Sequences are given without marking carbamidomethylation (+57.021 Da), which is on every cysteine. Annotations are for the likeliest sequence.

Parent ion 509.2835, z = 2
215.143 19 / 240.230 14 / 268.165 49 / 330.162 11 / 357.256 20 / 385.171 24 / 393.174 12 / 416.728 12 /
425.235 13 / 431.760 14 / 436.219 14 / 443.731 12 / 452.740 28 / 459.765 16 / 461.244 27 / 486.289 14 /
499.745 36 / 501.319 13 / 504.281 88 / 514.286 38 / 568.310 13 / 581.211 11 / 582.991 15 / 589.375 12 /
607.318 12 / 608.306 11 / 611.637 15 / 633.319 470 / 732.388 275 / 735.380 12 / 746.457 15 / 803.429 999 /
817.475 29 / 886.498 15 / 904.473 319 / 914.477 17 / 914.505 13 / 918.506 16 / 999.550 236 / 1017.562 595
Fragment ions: 268.165 is b3-H2O, 443.731 is y7-H2O^2+, 452.740 is y7^2+, 486.289 is a5, 504.281 is y3, 514.286 is b5, 633.319 is y4, 732.388 is y5, 803.429 is y6, 904.473 is y7, 1017.562 is parent
Best match: LTAVEK[+86.0368]DR (90%)
Modified residues: hydroxyisobutyrylation on K6 | Theoretical neutral mass: 1016.5502 Da | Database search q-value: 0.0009 | Species: Mus musculus | Stretches of unproven order: K6-R8

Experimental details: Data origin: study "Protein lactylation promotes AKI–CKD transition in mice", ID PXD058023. In terms of species, the sample is from Mus musculus. The digestion used trypsin. Mass spectrometer: timsTOF Pro. Where isotope peaks gave a fragment's charge, it was converted to its singly charged m/z.